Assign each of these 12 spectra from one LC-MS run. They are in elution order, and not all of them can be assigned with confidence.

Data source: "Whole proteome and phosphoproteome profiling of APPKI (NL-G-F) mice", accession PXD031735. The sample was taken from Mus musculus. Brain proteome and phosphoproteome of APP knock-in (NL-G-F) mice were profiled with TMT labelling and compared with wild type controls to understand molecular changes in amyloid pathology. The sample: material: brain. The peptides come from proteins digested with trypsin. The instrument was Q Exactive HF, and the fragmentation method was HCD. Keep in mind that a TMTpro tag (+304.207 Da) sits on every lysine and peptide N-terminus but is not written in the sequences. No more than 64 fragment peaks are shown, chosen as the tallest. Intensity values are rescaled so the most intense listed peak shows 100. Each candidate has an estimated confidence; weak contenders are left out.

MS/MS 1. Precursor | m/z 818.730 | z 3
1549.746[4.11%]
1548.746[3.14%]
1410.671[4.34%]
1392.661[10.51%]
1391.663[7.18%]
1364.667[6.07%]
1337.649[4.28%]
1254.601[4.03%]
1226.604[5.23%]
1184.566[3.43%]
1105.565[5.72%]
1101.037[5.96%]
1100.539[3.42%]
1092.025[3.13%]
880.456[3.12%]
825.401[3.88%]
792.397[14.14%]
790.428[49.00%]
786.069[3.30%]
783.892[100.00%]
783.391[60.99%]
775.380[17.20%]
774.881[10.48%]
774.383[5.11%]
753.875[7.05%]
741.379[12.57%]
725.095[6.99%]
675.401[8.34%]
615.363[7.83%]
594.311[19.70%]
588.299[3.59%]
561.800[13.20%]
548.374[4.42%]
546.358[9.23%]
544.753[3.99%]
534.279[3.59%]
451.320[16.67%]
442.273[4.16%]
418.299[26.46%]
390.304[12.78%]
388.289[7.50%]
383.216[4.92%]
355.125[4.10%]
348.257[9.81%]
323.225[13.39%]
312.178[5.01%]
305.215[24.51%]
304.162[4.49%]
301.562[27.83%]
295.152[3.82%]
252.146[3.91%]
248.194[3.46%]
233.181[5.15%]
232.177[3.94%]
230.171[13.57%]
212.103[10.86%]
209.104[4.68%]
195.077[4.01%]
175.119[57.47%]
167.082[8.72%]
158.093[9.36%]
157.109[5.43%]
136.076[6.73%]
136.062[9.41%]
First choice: LQEDPNYS(ph)PQRFPNAHR via the M+1 peak [firm, 99%]
Ions assigned: immonium Y at 136.076; y(1)-H2O at 157.109; y(1)-NH3 at 158.093; y(1) at 175.119; int. AH at 209.104; int. PN at 212.103; y(2)-NH3 at 295.152; tag ion at 305.215; y(2) at 312.178; y(3) at 383.216; a(1) at 390.304; b(1) at 418.299; b(2) at 546.358; y(9)(2+) at 561.800; y(5) at 594.311; b(3) at 675.401; y(6) at 741.379; y(13)-H3PO4(2+) at 783.391; y(13)-H3PO4(2+) M+1 at 783.892; b(4) at 790.428; y(7)-NH3 at 880.456; y(9)-NH3 at 1105.565

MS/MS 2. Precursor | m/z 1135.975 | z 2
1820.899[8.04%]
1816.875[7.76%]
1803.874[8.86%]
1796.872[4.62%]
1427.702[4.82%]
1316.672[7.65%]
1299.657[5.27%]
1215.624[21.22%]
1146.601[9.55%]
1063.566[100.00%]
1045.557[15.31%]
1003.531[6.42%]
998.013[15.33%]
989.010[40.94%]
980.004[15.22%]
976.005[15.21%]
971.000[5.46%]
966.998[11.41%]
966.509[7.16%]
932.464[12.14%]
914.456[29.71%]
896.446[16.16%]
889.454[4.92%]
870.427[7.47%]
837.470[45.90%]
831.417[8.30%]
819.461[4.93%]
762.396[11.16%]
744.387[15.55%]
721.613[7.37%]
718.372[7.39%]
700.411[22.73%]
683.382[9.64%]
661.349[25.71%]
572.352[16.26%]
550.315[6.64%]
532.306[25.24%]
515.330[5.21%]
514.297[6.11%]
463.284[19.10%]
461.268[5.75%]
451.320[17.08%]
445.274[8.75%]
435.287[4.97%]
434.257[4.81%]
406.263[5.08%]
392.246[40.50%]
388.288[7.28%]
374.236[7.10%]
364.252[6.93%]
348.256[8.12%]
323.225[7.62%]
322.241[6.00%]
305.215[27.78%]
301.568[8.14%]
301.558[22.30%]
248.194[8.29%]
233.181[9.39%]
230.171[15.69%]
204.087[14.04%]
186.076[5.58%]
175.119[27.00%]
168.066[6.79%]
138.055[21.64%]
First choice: SASET(ph)S(ph)T(ph)PEHQGGGLLR [fair, 70%]; SAS(ph)ETS(ph)T(ph)PEHQGGGLLR [speculative, 25%]
The peaks do not settle the modification site.
Ions assigned for the first candidate: y(1) at 175.119; tag ion at 305.215; a(1) at 364.252; b(1) at 392.246; a(2) at 435.287; b(2)-H2O at 445.274; b(2) at 463.284; y(5) at 515.330; b(3)-H2O at 532.306; b(3) at 550.315; y(6) at 572.352; b(4)-H2O at 661.349; y(7)-NH3 at 683.382; y(7) at 700.411; b(5)-H3PO4 at 762.396; y(8) at 837.470; y(9) at 966.509; y(10)-H2O at 1045.557; y(10) at 1063.566; y(11)-H3PO4 at 1146.601

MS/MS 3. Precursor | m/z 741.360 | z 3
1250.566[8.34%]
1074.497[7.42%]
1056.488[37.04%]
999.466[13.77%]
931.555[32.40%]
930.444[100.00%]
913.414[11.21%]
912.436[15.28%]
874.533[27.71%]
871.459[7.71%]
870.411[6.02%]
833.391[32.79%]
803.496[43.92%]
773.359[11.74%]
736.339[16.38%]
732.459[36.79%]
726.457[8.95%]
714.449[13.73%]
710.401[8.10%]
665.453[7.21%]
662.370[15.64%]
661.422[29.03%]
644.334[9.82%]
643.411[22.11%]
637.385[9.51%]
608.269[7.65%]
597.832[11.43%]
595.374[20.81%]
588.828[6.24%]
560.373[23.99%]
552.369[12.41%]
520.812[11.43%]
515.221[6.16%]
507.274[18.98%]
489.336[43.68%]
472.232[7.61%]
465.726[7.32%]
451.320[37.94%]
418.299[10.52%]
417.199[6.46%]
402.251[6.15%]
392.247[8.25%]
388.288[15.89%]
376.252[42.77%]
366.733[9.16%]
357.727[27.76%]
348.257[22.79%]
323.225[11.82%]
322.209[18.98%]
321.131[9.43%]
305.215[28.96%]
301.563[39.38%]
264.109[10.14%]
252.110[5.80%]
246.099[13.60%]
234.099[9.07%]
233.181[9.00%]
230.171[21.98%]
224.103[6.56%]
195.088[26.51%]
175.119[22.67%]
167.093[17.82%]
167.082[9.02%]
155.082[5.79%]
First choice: AIATAAAGHGS(ph)PPGFNNER [firm, 99%]
Ions assigned: int. PG at 155.082; int. GH-CO at 167.093; y(1) at 175.119; int. GH at 195.088; int. GHG at 252.110; tag ion at 305.215; a(1) at 348.257; b(1) at 376.252; y(7)(2+) at 417.199; y(8)(2+) at 465.726; b(2) at 489.336; y(4)-NH3 at 515.221; b(3) at 560.373; b(11)-H3PO4(2+) at 597.832; b(4)-H2O at 643.411; b(4) at 661.422; b(5)-H2O at 714.449; b(5) at 732.459; y(6) at 736.339; b(6) at 803.496; y(7) at 833.391; b(7) at 874.533; y(8)-H2O at 912.436; y(8)-NH3 at 913.414; y(8) at 930.444; b(8) at 931.555; y(9)-H3PO4 at 999.466; y(10)-H3PO4 at 1056.488; y(12)-H3PO4 at 1250.566

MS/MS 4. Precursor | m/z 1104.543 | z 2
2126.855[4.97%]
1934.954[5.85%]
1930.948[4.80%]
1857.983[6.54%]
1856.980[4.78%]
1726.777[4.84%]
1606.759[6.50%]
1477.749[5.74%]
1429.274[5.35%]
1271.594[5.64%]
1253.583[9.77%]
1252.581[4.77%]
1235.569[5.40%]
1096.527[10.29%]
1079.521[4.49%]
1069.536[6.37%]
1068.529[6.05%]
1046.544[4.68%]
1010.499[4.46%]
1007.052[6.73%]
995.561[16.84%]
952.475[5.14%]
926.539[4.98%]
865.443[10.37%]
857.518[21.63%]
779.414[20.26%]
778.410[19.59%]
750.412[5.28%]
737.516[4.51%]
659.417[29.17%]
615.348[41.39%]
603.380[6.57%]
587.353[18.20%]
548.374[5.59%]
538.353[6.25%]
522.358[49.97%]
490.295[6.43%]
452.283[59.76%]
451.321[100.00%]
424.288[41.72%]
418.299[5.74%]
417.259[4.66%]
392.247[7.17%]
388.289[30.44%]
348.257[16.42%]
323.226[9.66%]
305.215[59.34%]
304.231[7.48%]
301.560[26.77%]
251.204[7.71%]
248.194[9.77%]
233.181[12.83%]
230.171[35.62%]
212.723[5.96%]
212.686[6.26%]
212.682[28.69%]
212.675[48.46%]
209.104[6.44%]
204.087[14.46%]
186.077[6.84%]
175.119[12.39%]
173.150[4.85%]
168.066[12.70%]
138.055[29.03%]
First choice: FYYSSGSSS(ph)PTHAK via the M+1 peak [good, 90%]; FYYSSGSS(ph)SPTHAK via the M+1 peak [speculative, 5%]
The peaks do not settle the modification site.
Ions assigned for the first candidate: int. HA at 209.104; tag ion at 305.215; a(1) at 424.288; y(1) at 451.321; b(1) at 452.283; y(2) at 522.358; a(2) at 587.353; b(2) at 615.348; y(3) at 659.417; a(3) at 750.412; b(3) at 778.410; b(3) M+1 at 779.414; y(5) at 857.518; b(4) at 865.443; y(6)-H3PO4 at 926.539; b(5) at 952.475; a(7) at 1068.529; a(7) M+1 at 1069.536; b(7) at 1096.527; b(9)-H3PO4 at 1252.581; b(9)-H3PO4 M+1 at 1253.583

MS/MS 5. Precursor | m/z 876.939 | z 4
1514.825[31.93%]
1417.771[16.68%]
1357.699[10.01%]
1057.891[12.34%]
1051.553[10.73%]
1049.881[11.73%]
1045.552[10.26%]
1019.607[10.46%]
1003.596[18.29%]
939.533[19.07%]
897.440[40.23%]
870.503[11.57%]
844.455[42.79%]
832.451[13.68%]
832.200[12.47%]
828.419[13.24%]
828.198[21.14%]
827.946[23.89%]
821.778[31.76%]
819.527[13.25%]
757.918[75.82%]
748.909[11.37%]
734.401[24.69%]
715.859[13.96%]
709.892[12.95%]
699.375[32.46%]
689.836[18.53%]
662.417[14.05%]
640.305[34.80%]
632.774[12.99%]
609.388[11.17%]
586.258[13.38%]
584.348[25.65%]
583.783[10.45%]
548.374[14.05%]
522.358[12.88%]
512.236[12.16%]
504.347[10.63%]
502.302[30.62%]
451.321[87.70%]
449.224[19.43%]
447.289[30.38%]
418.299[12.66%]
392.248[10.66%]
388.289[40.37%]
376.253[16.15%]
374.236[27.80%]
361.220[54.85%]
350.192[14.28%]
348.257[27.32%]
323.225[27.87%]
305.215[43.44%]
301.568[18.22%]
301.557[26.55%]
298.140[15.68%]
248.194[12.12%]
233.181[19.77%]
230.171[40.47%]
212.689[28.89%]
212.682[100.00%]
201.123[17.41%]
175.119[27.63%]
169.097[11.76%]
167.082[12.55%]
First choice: AAHDES(ph)PGNNVVDISVPPTTDGQRPNK via the M+1 peak [good, 95%]
Ions assigned: tag ion at 305.215; a(1) at 348.257; b(4)(2+) at 350.192; b(1) at 376.253; b(2) at 447.289; b(6)-H3PO4(2+) at 449.224; y(1) at 451.321; y(6)(2+) at 502.302; int. PPTTD at 512.236; b(3) at 584.348; b(10)-H3PO4(2+) at 640.305; y(3) at 662.417; b(11)-H3PO4(2+) at 689.836; b(4) at 699.375; y(11)-H2O(2+) at 748.909; y(11)(2+) at 757.918; b(5) at 828.419; b(6)-H3PO4 at 897.440; y(6) at 1003.596; y(10) at 1417.771; y(11) at 1514.825

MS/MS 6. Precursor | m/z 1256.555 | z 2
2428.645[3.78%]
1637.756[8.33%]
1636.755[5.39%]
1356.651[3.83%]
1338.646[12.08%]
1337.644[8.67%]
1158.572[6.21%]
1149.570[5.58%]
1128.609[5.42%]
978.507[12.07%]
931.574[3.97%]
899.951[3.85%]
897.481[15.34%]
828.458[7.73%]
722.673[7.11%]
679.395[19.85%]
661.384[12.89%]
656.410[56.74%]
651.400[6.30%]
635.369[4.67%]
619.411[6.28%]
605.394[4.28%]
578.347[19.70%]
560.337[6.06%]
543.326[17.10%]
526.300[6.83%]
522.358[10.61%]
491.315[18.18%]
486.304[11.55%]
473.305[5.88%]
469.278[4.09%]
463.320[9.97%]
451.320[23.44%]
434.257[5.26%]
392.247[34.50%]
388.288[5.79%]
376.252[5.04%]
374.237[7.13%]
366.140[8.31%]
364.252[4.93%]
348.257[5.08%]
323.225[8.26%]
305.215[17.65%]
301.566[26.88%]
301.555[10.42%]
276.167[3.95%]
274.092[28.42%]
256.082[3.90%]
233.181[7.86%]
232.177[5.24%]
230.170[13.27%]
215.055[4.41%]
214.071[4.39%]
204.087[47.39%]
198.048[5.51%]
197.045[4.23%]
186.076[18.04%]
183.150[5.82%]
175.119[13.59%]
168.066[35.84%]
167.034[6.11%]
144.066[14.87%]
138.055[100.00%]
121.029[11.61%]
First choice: SVSTPSDAGS(ph)QDS(ph)GDLGPLTR via the M+1 peak [good, 90%]; SVSTPS(ph)DAGSQDS(ph)GDLGPLTR via the M+1 peak [speculative, 5%]
The peaks do not settle the modification site.
Ions assigned for the first candidate: y(1) at 175.119; y(2) at 276.167; tag ion at 305.215; a(1) at 364.252; b(1) at 392.247; a(2) at 463.320; y(4)-NH3 at 469.278; b(2)-H2O at 473.305; y(4) at 486.304; b(2) at 491.315; y(5)-NH3 at 526.300; y(5) at 543.326; b(3)-H2O at 560.337; b(3) at 578.347; a(4) at 651.400; y(6) at 656.410; b(4)-H2O at 661.384; b(4) at 679.395; y(8) at 828.458; y(9)-H3PO4 at 897.481; b(7) at 978.507

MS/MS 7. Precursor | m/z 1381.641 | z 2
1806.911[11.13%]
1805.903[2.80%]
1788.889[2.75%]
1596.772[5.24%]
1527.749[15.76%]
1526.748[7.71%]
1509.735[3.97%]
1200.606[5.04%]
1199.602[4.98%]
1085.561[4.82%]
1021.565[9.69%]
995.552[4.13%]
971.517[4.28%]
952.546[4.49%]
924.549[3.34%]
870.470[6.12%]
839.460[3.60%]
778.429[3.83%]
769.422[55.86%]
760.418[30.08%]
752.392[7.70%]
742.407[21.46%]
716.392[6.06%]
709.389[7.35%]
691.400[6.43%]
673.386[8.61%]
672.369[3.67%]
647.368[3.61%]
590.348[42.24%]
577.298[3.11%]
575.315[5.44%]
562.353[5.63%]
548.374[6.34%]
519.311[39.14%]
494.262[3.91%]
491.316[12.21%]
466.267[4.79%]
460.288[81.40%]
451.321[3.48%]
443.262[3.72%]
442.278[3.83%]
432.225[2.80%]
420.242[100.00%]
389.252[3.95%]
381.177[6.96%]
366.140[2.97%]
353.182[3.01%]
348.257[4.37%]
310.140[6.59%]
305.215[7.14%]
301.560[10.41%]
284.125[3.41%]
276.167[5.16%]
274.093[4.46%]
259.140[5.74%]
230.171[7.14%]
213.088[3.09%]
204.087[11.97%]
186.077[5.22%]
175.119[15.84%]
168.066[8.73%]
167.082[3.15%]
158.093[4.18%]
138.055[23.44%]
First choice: DVATS(ph)PIS(ph)PTENNTTPPDALTR via the M+1 peak [firm, 98%]
Ions assigned: y(1)-NH3 at 158.093; y(1) at 175.119; int. PD at 213.088; y(2)-NH3 at 259.140; y(2) at 276.167; int. PDA at 284.125; tag ion at 305.215; int. PPD at 310.140; int. PPDA at 381.177; y(3) at 389.252; b(1) at 420.242; y(4)-H2O at 442.278; y(4)-NH3 at 443.262; y(4) at 460.288; a(2) at 491.316; int. PPDAL at 494.262; b(2) at 519.311; a(3) at 562.353; y(5) at 575.315; b(3) at 590.348; y(6) at 672.369; b(4)-H2O at 673.386; b(4) at 691.400; y(7)-NH3 at 752.392; b(5)-H3PO4 at 760.418; y(7) at 769.422; y(8) at 870.470; y(9) at 971.517; y(10) at 1085.561; y(11) at 1199.602; y(11) M+1 at 1200.606; y(14) at 1526.748; y(14) M+1 at 1527.749; y(17)-H3PO4 at 1805.903; y(17)-H3PO4 M+1 at 1806.911

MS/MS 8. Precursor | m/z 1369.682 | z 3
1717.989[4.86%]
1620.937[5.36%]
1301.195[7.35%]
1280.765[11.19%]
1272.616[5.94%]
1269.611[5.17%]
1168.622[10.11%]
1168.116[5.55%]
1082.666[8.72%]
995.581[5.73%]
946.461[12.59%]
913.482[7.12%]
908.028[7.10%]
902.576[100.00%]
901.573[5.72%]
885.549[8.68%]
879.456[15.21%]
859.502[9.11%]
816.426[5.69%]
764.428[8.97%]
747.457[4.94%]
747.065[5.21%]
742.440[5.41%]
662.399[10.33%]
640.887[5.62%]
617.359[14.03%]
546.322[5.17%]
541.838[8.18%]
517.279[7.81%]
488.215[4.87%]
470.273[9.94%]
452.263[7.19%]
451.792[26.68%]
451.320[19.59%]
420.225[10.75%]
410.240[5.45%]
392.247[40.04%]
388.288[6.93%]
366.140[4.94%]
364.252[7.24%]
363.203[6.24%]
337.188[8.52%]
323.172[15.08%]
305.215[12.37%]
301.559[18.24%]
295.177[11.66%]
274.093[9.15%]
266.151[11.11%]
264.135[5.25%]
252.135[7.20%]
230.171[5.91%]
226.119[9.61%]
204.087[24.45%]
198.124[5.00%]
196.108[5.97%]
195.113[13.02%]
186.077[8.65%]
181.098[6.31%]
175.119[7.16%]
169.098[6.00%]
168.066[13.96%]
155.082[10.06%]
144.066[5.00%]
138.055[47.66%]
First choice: SPGAFDM(ox)SGVGGSLAESVGS(ph)PPPAATPTPT(ph)PPTRK via the M+1 peak [tentative, 60%]; SPGAFDM(ox)SGVGGS(ph)LAESVGSPPPAATPTPT(ph)PPTRK via the M+1 peak [speculative, 15%]; SPGAFDM(ox)SGVGGSLAES(ph)VGSPPPAATPTPT(ph)PPTRK via the M+1 peak [speculative, 10%]
The peaks do not settle the modification site.
Ions assigned for the first candidate: int. PG at 155.082; int. PA at 169.098; int. PP at 195.113; int. PGA at 226.119; int. PPA at 266.151; tag ion at 305.215; int. PPAA at 337.188; int. PPPA at 363.203; a(1) at 364.252; b(1) at 392.247; y(1) at 451.320; y(5)(2+) at 451.792; int. PPTR at 452.263; int. PGAFD at 488.215; y(7)-H3PO4(2+) at 541.838; b(3) at 546.322; b(4) at 617.359; y(9)-H3PO4(2+) at 640.887; b(5) at 764.428; y(14)-H3PO4(2+) at 859.502; b(6) at 879.456; y(5)-NH3 at 885.549; y(5) at 902.576; y(15)-H3PO4(2+) at 908.028; y(7)-H3PO4 at 1082.666; b(10) at 1269.611; y(9)-H3PO4 at 1280.765; y(13)-H3PO4 at 1620.937; y(14)-H3PO4 at 1717.989

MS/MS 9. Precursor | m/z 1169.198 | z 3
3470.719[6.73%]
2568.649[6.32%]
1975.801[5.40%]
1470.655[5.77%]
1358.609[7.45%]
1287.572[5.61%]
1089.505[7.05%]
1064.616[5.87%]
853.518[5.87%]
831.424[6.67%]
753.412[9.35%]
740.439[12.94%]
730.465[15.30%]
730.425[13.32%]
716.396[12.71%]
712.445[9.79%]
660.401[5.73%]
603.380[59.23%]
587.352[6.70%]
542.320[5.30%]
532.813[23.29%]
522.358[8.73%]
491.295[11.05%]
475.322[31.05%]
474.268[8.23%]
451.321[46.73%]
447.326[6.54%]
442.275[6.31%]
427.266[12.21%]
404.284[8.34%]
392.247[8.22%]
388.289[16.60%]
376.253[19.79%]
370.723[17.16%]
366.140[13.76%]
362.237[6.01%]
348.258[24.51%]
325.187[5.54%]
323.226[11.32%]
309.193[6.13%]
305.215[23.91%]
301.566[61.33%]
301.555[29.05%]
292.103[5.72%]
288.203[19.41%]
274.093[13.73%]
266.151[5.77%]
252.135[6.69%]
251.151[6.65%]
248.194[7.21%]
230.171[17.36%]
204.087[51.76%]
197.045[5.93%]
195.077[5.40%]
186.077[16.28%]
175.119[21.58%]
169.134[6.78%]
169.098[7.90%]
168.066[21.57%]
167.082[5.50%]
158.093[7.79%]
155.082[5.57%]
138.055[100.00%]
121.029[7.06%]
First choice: AVQHLQT(ph)ISNLSENQAS(ph)EEEDELGELR via the M+2 peak [tentative, 55%]; AVQHLQT(ph)IS(ph)N(deam)LSENQASEEEDELGELR via the M+1 peak [speculative, 15%]; AVQHLQT(ph)IS(ph)NLSEN(deam)QASEEEDELGELR via the M+1 peak [speculative, 10%]
Ions assigned for the first candidate: y(1)-NH3 at 158.093; y(1) at 175.119; y(2) at 288.203; tag ion at 305.215; a(1) at 348.258; b(4)(2+) at 370.723; b(1) at 376.253; b(5)(2+) at 427.266; a(2) at 447.326; y(4) at 474.268; b(2) at 475.322; b(6)(2+) at 491.295; b(7)-H3PO4(2+) at 532.813; y(5) at 587.352; b(3) at 603.380; a(4) at 712.445; y(6) at 716.396; b(4) at 740.439; y(7) at 831.424; b(5) at 853.518; b(7)-H3PO4 at 1064.616; y(9) at 1089.505; y(11)-H3PO4 at 1287.572; y(12)-H3PO4 at 1358.609

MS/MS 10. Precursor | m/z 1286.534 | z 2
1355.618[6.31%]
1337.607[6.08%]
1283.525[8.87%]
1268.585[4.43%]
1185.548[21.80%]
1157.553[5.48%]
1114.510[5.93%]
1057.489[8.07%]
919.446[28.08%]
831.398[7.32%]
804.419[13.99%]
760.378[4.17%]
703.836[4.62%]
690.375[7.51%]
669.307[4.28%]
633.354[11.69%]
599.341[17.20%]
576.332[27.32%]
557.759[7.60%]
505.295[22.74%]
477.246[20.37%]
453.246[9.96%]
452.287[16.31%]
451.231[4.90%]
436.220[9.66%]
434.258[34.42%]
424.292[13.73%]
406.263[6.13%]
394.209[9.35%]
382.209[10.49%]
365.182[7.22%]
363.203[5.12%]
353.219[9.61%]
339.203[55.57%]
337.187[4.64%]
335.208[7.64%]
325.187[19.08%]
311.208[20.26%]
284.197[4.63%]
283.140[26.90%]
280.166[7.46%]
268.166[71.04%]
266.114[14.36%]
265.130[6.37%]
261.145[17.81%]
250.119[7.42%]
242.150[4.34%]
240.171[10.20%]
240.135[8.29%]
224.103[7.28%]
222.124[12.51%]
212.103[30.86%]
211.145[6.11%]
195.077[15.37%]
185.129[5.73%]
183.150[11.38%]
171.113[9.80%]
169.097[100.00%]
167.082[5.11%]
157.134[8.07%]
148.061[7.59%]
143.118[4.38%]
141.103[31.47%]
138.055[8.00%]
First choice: EAAGGNDS(ph)S(ph)GATS(ph)PINPAVALE [fair, 80%]; EAAGGNDS(ph)SGAT(ph)S(ph)PINPAVALE [speculative, 5%]; EAAGGNDS(ph)S(ph)GAT(ph)SPINPAVALE [speculative, 5%]
The peaks do not settle the modification site.
Ions assigned for the first candidate: y(1) at 148.061; int. AVA at 242.150; y(2) at 261.145; int. PAV at 268.166; int. NPA at 283.140; int. VAL at 284.197; int. PIN at 325.187; int. PAVA at 339.203; int. NPAV at 382.209; a(1) at 406.263; b(1) at 434.258; int. PAVAL at 452.287; b(2) at 505.295; b(3) at 576.332; y(6) at 599.341; b(4) at 633.354; b(5) at 690.375; b(6) at 804.419; b(7) at 919.446; b(11)-H3PO4 at 1283.525

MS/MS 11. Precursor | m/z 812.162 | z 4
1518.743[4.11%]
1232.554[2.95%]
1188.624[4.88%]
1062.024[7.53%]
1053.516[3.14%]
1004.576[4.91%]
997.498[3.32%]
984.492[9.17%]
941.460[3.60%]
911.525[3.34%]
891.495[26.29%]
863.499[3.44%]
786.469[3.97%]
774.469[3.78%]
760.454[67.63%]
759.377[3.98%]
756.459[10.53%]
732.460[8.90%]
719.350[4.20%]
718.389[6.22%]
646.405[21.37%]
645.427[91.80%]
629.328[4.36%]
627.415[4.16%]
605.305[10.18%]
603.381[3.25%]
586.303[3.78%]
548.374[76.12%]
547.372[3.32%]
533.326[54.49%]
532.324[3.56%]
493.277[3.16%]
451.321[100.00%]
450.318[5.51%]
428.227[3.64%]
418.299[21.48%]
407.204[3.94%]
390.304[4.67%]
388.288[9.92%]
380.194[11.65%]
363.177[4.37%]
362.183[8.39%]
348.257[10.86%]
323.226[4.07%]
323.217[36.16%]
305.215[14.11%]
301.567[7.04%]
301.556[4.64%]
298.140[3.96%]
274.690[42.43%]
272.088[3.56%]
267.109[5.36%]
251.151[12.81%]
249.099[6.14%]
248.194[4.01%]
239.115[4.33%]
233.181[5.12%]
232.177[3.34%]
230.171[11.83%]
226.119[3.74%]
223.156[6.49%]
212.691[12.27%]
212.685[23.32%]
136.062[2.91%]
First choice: LDLNMLS(ph)DSENPQHLELHEPPK via the M+1 peak [fair, 75%]; LDLNMLSDS(ph)ENPQHLELHEPPK via the M+1 peak [speculative, 25%]
The peaks do not settle the modification site.
Ions assigned for the first candidate: int. HL-CO at 223.156; int. PQ at 226.119; int. HE-CO at 239.115; int. HE-H2O at 249.099; int. HL at 251.151; int. HE at 267.109; y(2)(2+) at 274.690; tag ion at 305.215; y(3)(2+) at 323.217; int. HLE-H2O at 362.183; int. PQH at 363.177; int. HLE at 380.194; a(1) at 390.304; b(1) at 418.299; y(1) at 451.321; int. HLEL at 493.277; b(2) at 533.326; y(2) at 548.374; int. PQHLE at 605.305; y(3)-H2O at 627.415; y(3) at 645.427; b(3) at 646.405; int. PQHLEL at 718.389; a(4) at 732.460; y(4)-H2O at 756.459; b(4) at 760.454; y(4) at 774.469; a(5) at 863.499; b(5) at 891.495; y(5) at 911.525; b(15)-H3PO4(2+) at 997.498; b(6) at 1004.576; b(16)-H3PO4(2+) at 1062.024; b(8)-H3PO4 at 1188.624; b(11)-H3PO4 at 1518.743

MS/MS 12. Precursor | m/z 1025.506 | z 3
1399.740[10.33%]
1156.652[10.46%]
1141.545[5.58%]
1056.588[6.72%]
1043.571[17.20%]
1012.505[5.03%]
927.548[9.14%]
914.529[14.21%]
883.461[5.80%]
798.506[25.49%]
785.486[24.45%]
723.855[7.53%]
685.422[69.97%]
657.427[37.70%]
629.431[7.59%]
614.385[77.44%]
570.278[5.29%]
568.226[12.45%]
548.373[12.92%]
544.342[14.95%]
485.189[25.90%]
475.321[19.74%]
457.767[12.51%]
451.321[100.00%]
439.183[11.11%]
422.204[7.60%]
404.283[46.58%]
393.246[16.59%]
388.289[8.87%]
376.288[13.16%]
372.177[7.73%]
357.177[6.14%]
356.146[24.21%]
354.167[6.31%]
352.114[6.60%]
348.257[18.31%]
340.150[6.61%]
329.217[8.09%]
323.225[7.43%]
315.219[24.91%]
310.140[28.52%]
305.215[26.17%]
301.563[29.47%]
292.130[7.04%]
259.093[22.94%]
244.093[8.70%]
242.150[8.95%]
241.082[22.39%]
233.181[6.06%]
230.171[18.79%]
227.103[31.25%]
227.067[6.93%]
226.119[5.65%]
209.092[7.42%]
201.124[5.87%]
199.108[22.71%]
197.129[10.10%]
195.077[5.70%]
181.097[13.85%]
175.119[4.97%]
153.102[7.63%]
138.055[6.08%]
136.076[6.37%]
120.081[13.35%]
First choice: VAS(ph)LQEELQDIT(ph)PEEEIAYK via the M+1 peak [firm, 99%]
Ions assigned: immonium Y at 136.076; int. PE-CO at 199.108; int. PE-H2O at 209.092; int. PE at 227.103; int. EE-H2O at 241.082; int. LQ at 242.150; int. QD at 244.093; int. EE at 259.093; tag ion at 305.215; int. EEL-H2O at 354.167; int. PEE at 356.146; int. LQD at 357.177; int. EEL at 372.177; a(1) at 376.288; b(1) at 404.283; y(1) at 451.321; b(2) at 475.321; int. PEEE at 485.189; b(3)-H3PO4 at 544.342; y(2) at 614.385; b(4)-H3PO4 at 657.427; y(3) at 685.422; b(5)-H3PO4 at 785.486; y(4) at 798.506; b(5) at 883.461; b(6)-H3PO4 at 914.529; y(5) at 927.548; b(6) at 1012.505; b(7)-H3PO4 at 1043.571; y(6) at 1056.588; b(7) at 1141.545; b(8)-H3PO4 at 1156.652; b(10)-H3PO4 at 1399.740